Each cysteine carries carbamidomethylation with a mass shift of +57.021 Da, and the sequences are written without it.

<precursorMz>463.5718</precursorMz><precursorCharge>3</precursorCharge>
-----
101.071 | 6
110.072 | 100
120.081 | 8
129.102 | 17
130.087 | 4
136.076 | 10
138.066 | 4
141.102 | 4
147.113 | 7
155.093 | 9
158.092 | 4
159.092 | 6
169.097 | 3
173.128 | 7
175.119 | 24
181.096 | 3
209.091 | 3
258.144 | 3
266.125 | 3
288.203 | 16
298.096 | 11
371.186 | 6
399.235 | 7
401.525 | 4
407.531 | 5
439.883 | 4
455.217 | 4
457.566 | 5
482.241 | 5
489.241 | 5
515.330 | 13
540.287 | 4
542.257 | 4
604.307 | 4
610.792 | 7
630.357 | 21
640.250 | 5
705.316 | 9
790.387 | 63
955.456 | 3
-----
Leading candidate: QPSIASQHHDIR [probable]
Chemical formula: C58H93N21O19; Precursor mass error: -1.5 ppm; Matched intensity: 40%; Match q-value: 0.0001; Precursor neutral mass: 1387.694 Da; Order not shown by the fragments: Q1-I4, A5-H8, H9-D10
What each peak is:
  110.072 immonium H
  175.119 y1
  288.203 y2
  101.071 a1
  457.566 p-H2O+++
  482.241 y8++
  540.287 y4
  158.092 y1-NH3
  542.257 b10-H2O++
  209.091 b2-NH3

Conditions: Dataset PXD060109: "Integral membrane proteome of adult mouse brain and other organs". Sample organism: Mus musculus. Label-free quantitative proteomics of integral membrane fractions from brain and other organs of adult wild-type mice, used to compare the abundance of calcium transport systems (PMCA, NCX, SERCA) across tissues. There is one run per tissue. Digested with trypsin.